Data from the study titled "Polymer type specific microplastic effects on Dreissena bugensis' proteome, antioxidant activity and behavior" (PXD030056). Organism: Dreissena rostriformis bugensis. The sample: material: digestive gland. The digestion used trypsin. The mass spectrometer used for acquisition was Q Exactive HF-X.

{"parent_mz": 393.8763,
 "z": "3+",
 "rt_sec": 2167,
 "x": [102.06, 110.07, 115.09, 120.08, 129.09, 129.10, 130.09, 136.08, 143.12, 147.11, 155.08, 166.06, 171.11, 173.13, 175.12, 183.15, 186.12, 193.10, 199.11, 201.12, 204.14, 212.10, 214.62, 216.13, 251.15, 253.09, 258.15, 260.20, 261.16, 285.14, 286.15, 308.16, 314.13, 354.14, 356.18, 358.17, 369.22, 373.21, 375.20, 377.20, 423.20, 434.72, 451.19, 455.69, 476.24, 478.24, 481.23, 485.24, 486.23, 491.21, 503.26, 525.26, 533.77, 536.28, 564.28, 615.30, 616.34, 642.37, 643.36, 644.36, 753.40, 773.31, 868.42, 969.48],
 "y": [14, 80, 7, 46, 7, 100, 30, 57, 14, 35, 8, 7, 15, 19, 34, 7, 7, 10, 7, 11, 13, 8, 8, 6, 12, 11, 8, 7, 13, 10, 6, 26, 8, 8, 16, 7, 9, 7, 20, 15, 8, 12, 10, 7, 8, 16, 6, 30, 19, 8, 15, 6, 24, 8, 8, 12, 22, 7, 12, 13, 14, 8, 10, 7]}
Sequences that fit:
1. LPTDHLQNGGK - near certain
Modifications: none; Elemental formula: C50H82N16O17; Theoretical neutral mass: 1178.6044 Da; Precursor mass error: +2.3 ppm; Intensity explained: 53%; Bond coverage: 10 of 10; Protein match: Sulfotransferase domain-containing protein (DPMN_154542, A0A9D4J975); Location: 115-125
Assignments:
110.07  imm(H)
129.10  y(1)-H2O
130.09  y(1)-NH3
147.11  y(1)
183.15  a(2)
186.12  y(2)-H2O
204.14  y(2)
261.16  y(3)
314.13  internal PTD
354.14  internal TDH
356.18  y(10)+++
358.17  y(4)-NH3
375.20  y(4)
377.20  y(7)++
434.72  y(8)++
451.19  internal PTDH
476.24  y(9)-H2O++
485.24  y(9)++
486.23  y(5)-NH3
503.26  y(5)
525.26  y(10)-NH3++
533.77  y(10)++
564.28  b(5)
616.34  y(6)
753.40  y(7)
868.42  y(8)
969.48  y(9)